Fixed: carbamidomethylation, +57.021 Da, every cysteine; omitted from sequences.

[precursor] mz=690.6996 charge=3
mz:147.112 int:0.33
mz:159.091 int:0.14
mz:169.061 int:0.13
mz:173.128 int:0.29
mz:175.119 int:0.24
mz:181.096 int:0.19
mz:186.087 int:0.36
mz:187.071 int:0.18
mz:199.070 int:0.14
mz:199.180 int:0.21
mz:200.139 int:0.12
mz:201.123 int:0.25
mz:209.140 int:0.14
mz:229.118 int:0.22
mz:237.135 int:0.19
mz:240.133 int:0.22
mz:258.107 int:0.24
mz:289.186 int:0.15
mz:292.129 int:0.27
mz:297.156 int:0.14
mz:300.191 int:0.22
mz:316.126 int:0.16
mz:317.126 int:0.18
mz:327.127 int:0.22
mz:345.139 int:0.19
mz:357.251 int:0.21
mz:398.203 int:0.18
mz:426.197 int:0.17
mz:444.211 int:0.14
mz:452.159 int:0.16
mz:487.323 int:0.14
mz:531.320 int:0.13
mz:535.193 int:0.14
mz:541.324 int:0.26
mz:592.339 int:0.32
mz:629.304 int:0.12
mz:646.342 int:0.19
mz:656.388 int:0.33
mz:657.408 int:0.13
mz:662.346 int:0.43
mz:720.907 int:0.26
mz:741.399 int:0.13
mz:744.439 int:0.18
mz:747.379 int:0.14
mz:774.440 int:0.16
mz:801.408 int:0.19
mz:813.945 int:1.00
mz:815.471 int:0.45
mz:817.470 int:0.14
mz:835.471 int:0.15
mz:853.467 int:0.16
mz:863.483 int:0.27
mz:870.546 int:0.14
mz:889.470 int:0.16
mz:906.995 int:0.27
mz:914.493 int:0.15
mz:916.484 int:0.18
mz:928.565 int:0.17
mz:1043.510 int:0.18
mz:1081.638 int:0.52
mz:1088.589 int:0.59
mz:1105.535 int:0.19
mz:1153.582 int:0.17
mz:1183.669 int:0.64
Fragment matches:
y1: 147.112
y3: 289.186
y5: 531.320
y6: 646.342
y7: 774.440
y11: 1183.669
y11(2+): 592.339
y12(2+): 656.388
y13(2+): 720.907
y14(2+): 813.945
y15(2+): 863.483
y16(2+): 906.995
b3: 258.107
b4: 345.139
b5: 444.211
y2-H2O: 200.139
y2-NH3: 201.123
y6-NH3: 629.304
b4-H2O: 327.127
b5-H2O: 426.197
int PQA: 297.156
imm. W: 159.091
ID: AGESVWEKPQALKDLEAAK
Posterior probability: 0.99
Next best: none found
Modified residues: none
Calculated mass: 2069.0793 Da
Mass error: -1.1 ppm
Matched intensity: 39%
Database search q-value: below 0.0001
Observed mass: 2069.077 Da
Probably mixed in: SDNTVVRDGVILDSNGAPLK (3+, m/z 690.70): y3 357.251, y8 801.408, y9 914.493, b10 1043.510

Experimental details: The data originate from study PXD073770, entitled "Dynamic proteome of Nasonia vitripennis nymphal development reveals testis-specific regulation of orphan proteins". Source species: Nasonia vitripennis. Digest: trypsin. The peptides were measured on Q Exactive HF.